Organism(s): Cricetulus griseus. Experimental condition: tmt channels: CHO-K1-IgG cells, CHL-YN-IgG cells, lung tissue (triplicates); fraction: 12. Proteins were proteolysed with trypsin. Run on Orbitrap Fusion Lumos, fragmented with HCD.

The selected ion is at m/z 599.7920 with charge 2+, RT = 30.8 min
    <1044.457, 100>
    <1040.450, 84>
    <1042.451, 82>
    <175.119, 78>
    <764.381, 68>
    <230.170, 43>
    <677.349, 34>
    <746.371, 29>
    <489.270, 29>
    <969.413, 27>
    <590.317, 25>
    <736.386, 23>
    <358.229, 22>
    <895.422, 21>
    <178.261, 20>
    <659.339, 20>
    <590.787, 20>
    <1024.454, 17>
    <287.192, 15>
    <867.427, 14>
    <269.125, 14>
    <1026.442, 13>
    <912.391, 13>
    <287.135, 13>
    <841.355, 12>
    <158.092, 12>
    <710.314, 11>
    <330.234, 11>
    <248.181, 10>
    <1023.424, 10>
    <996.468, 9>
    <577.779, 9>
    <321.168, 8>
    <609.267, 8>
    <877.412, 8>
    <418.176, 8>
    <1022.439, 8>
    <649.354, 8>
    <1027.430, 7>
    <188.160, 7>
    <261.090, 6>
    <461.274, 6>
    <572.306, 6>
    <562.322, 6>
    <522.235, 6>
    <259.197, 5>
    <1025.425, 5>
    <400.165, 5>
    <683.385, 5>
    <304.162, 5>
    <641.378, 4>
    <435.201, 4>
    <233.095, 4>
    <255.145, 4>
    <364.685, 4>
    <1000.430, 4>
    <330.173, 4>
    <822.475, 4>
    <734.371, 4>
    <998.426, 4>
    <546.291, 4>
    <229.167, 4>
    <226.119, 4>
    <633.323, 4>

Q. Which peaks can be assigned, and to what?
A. y1 175.119, b6 764.381, whole tag 230.170, b5 677.349, b6-H2O 746.371, b3 489.270, b4 590.317, a6 736.386, b2 358.229, b7 895.422, b5-H2O 659.339, precursor-H2O^2+ 590.787, b1 287.192, a7 867.427, y8 912.391, y2-NH3 287.135, y7 841.355, y1-NH3 158.092, y6 710.314, a2 330.234, y5 609.267, b7-H2O 877.412, y3-NH3 418.176, a5 649.354, internal-ME 261.090, a3 461.274, b4-H2O 572.306, a4 562.322, y4 522.235, a1 259.197, y2 304.162, y3 435.201, internal-MT 233.095

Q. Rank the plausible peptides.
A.
1) (+229.16)-GAMTSSMER | firm

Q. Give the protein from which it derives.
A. Myelin expression factor 2 (A0A8C2N461), residues 403 to 411; the same sequence is also encoded elsewhere (other genes: 5).

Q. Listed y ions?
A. y1, y2, y3, y4, y5, y6, y7 and y8.